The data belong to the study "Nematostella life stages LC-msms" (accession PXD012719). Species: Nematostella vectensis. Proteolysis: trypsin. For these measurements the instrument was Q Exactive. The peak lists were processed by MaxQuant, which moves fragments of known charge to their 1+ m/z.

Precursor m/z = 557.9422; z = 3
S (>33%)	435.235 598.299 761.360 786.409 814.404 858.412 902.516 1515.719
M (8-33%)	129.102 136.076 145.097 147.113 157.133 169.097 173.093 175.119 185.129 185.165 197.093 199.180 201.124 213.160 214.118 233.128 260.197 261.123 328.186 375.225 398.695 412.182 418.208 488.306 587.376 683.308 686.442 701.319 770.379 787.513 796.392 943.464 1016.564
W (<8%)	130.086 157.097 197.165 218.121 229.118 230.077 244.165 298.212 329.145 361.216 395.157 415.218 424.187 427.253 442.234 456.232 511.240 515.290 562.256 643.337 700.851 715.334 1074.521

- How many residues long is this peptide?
  The peptide has 14 residues.

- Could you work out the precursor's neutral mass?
  First m/z − 1.00728, then × 3: 1670.805 Da.

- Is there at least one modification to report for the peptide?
  Nope.

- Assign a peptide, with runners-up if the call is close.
  GVDDRGTLPYYPYR
Estimated confidence: 99%

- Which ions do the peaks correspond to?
  * 129.10 = a2+
* 136.08 = imm. Y
* 157.10 = b2+
* 175.12 = y1+
* 218.12 = y3++
* 233.13 = internal PY-CO
* 261.12 = internal PY
* 418.21 = y3-NH3+
* 424.19 = internal PYY
* 435.24 = y3+
* 456.23 = b9++
* 598.30 = y4+
* 643.34 = y10++
* 683.31 = b7-H2O+
* 700.85 = y11++
* 701.32 = b7+
* 761.36 = y5+
* 786.41 = a8+
* 796.39 = b8-H2O+
* 814.40 = b8+
* 858.41 = y6+
* 1074.52 = b10+
* 1515.72 = y12+

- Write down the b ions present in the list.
  b2, b7, b8, b9 and b10.